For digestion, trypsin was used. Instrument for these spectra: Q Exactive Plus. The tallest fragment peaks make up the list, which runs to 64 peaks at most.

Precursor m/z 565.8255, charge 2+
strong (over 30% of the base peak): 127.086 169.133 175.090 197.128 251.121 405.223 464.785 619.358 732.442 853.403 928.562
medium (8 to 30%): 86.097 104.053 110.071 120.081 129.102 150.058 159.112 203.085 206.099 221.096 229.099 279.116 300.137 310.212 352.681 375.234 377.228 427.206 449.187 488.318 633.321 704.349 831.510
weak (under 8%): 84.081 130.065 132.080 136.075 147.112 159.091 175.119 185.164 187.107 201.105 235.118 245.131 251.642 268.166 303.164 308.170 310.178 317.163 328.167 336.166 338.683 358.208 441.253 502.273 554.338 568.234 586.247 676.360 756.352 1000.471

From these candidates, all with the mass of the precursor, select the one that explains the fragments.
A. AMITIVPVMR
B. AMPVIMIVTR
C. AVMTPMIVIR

The answer is B, AMPVIMIVTR.

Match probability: 99%
Fragment assignments: 732.442 is y6, 928.562 is y8, 464.785 is y8++, 619.358 is y5, 175.090 is a2, 104.053 is imm(M), 86.097 is imm(L/I), 831.510 is y7, 488.318 is y4, 310.212 is int(PVI), 203.085 is b2, 375.234 is y3, 300.137 is b3, 441.253 is int(MPVI), 175.119 is y1, 554.338 is int(PVIMI), 358.208 is y3-NH3, 328.167 is int(MPV)